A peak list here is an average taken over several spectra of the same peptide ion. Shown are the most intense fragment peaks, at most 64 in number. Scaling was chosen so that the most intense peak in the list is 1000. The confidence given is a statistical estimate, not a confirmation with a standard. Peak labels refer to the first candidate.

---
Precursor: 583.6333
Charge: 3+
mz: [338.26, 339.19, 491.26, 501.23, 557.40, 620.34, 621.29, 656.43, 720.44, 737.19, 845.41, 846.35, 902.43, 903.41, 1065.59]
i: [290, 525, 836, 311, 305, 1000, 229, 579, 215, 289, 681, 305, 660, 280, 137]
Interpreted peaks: 620.34 is y5 | 491.26 is y4 | 845.41 is y7 | 902.43 is y8 | 656.43 is a6 | 501.23 is b9 2+ | 557.40 is a5 | 846.35 is y7 iso1 | 903.41 is y8 iso1 | 621.29 is y5 iso1 | 1065.59 is y9
Leading candidate: FPQIVVYGPQETQDK (90%)
Modifications: none
Calculated monoisotopic mass: 1747.8781 Da
Protein: Hydroxyacylglutathione hydrolase GloB (gloB, P0AC84)
Protein positions: 69-83

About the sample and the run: The sample was sourced from Escherichia coli. Precursors were fragmented using HCD. MS2 resolution: low (0.5 m/z tolerance).